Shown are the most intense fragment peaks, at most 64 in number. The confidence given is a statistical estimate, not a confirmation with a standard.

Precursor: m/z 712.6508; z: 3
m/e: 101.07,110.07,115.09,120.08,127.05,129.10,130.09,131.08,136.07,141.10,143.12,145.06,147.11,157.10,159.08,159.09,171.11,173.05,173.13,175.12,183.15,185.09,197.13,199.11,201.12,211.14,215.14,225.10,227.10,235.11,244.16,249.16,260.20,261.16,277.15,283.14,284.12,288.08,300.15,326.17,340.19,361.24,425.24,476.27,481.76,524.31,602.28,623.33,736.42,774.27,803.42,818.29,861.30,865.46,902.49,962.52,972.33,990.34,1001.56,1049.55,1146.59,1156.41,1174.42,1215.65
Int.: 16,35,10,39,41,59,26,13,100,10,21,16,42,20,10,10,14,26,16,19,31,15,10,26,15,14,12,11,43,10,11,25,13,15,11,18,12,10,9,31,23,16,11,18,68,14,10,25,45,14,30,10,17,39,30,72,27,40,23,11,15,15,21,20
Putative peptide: GDDDSFHSEPSPELFDTLK (prob. 0.50) or GDDDSFHSEPSPELFDTIK (prob. 0.50)
Neutral mass: 2134.931 Da
Marked peaks under the best match:
110.07,H immonium
120.08,F immonium
129.10,y1-H2O
130.09,y1-NH3
145.06,a2
147.11,y1
157.10,PS-CO internal
173.05,b2
185.09,PS internal
197.13,TL-H2O internal
199.11,EP-CO internal
215.14,TL internal
225.10,HS internal
227.10,EP internal
235.11,SF internal
260.20,y2
288.08,b3
340.19,PEL internal
361.24,y3
476.27,y4
481.76,y8++
602.28,PELFD internal
623.33,y5
736.42,y6
774.27,b7
861.30,b8
865.46,y7
962.52,y8
972.33,b9-H2O
990.34,b9
1049.55,y9
1146.59,y10
1156.41,b11-H2O
1174.42,b11

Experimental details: Conditions of this sample: organism: Arabidopsis thaliana; strain: Col-0; material: purified chloroplasts from rosette leaves; time: about 9 weeks after sowing; medium: potting mix, short day (10 h light); extract: PreOmics iST lysis, S-trap tryptic digest. Protease used: trypsin. Recorded with HCD fragmentation (instrument: Q Exactive HF).